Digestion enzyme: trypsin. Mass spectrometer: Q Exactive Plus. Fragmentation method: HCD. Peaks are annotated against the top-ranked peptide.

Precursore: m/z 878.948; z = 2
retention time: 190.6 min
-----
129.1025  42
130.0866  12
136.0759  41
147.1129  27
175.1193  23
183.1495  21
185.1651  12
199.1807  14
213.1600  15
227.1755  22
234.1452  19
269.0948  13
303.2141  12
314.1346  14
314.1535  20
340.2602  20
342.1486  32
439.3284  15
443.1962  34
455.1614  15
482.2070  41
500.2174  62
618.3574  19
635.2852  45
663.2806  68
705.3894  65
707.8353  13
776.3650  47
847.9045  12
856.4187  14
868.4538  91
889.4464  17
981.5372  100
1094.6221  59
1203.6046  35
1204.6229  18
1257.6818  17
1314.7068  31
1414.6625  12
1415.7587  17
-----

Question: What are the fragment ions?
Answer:
147.1129: y1 +K
303.2141: y2 +R
618.3574: y5 +SEV
705.3894: y6 +S
868.4538: y7 +Y
981.5372: y8 +L
1094.6221: y9 +I
1257.6818: y10 +Y
1314.7068: y11 +G
1415.7587: y12 +T
342.1486: b2 +C[Nethylmaleimide]L
443.1962: b3 +T
500.2174: b4 +G
663.2806: b5 +Y
776.3650: b6 +I
889.4464: b7 +L
129.1025: y1-H2O
130.0866: y1-NH3
482.2070: b4-H2O
314.1535: a2
635.2852: a5
199.1807: internal-IL-CO
227.1755: internal-IL
136.0759: imm(Y)

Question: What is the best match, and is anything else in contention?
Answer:
1) C[Nethylmaleimide]LTGYILYSSEVRK - firm, 99%

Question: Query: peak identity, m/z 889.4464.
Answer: Ion: b7. m/z: 889.4464. Corresponds to the first 7 residues (CLTGYIL), charge 1+.